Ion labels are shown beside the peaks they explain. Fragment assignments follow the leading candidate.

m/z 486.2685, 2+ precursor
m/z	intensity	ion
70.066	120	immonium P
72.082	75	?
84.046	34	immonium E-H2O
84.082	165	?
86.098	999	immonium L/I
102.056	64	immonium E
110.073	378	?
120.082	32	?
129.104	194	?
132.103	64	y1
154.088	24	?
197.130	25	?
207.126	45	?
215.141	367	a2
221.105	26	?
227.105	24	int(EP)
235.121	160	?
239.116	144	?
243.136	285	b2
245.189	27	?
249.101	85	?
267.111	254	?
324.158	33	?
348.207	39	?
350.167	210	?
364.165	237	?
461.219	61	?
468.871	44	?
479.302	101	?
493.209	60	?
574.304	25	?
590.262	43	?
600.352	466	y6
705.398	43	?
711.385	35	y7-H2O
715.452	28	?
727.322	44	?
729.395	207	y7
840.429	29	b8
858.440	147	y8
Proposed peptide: IEEPRTGGL, 0.99
PTMs: none
Chemical formula: C41H70N12O15
Calculated monoisotopic mass: 970.5084 Da
Explained intensity: 52%
Bonds covered: 4 of 8
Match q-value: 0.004
Protein's organism: Homo sapiens

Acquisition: Source organism: Homo sapiens. Sample conditions: strain: HAP1; material: cultured cells; extract: HLA class I immunopeptides (W6/32 immunoprecipitation). Sample preparation did not include digestion with a protease. For these measurements the instrument was Q Exactive HF and fragmentation was done by HCD.